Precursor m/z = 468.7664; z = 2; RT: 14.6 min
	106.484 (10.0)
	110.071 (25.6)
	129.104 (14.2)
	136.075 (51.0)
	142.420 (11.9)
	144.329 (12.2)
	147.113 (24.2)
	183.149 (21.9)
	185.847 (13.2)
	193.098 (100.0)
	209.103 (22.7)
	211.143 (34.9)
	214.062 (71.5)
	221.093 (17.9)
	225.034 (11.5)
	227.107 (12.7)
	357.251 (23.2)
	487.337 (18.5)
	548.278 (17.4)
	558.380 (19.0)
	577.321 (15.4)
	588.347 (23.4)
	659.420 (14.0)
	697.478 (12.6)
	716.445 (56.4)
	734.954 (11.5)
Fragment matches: 193.098 -> a2; 716.445 -> y7; 136.075 -> Imm-Y; 147.113 -> y1; 558.380 -> y5; 487.337 -> y4; 221.093 -> b2; 129.104 -> y1-H2O; 659.420 -> y6
Rank 1: GYGTAALRK
ID confidence: firm, 99%
Chemical formula: C41H69N13O12; Theoretical neutral mass: 935.5189 Da; Bond coverage: 5 of 8; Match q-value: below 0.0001; Measured neutral mass: 935.518 Da

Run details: The sample analysed here came from Mycobacterium tuberculosis. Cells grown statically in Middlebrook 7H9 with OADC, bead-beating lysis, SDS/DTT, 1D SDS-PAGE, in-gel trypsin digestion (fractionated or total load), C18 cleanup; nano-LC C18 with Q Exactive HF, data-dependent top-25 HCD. Conditions of this sample: material: cells; medium: Middlebrook 7H9 with OADC; extract: whole-cell lysate, in-gel trypsin digest. Cleavage enzyme: trypsin.